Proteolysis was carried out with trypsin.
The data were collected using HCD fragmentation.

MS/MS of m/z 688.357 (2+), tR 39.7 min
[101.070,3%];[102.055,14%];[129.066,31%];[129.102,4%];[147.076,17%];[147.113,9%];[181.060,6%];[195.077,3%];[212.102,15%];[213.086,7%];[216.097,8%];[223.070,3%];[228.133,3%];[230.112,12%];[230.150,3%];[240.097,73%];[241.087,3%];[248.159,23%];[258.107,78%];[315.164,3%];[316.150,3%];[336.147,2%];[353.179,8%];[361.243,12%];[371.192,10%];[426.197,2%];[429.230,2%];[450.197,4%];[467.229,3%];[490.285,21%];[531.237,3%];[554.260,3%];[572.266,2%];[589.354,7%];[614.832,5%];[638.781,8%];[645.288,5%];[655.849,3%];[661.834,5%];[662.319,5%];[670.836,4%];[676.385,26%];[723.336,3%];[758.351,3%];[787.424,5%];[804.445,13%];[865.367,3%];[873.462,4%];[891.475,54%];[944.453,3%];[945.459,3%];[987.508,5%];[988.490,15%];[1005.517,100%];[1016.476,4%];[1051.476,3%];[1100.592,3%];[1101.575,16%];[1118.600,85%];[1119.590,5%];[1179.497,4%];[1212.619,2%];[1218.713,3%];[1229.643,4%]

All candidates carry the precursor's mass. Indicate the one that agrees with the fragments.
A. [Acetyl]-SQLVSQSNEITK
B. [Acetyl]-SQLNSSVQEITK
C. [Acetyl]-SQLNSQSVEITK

Candidate C.

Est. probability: 0.99
Interpreted peaks:
- y1, 147.113
- y2, 248.159
- y3, 361.243
- y4, 490.285
- y5, 589.354
- y6, 676.385
- y7, 804.445
- y8, 891.475
- y9, 1005.517
- y10, 1118.600
- b2, 258.107
- b3, 371.192
- b5, 572.266
- y1-H2O, 129.102
- y2-H2O, 230.150
- y7-NH3, 787.424
- y8-H2O, 873.462
- y9-H2O, 987.508
- y9-NH3, 988.490
- y10-H2O, 1100.592
- y10-NH3, 1101.575
- y11-NH3, 1229.643
- y11-H2O++, 614.832
- b2-H2O, 240.097
- b3-H2O, 353.179
- b5-H2O, 554.260
- a1, 102.055
- a2, 230.112
- SQ internal, 216.097
- LN internal, 228.133
- LNS internal, 315.164
- SVE internal, 316.150
- SVEI internal, 429.230
- imm. Q, 101.070